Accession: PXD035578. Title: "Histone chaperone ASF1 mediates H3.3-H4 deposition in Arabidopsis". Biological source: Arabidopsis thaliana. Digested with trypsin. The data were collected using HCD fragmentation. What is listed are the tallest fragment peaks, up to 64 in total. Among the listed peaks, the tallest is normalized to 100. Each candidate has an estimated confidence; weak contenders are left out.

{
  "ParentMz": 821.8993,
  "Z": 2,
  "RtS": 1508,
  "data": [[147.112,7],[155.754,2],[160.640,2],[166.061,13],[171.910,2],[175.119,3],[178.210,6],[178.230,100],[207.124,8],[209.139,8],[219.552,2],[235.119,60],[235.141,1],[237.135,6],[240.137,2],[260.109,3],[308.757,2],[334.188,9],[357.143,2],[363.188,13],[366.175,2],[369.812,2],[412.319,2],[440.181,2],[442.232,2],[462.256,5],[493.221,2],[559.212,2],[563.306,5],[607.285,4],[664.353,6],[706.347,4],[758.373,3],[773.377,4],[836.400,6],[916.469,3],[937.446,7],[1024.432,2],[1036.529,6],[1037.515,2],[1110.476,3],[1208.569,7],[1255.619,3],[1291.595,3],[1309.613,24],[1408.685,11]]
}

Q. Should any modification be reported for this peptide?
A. Modifications to report: none.

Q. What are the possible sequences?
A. PHVTGDVTGDTTVSEK
Chance of being right: 0.99

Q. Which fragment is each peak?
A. 147.112 is y1 | 207.124 is a2 | 209.139 is internal HV-CO | 235.119 is b2 | 237.135 is internal HV | 334.188 is b3 | 363.188 is y3 | 462.256 is y4 | 563.306 is y5 | 607.285 is b6 | 664.353 is y6 | 706.347 is b7 | 773.377 is y15++ | 836.400 is y8 | 937.446 is y9 | 1036.529 is y10 | 1208.569 is y12 | 1291.595 is y13-H2O | 1309.613 is y13 | 1408.685 is y14

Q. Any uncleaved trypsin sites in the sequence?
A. Missed cleavages: none.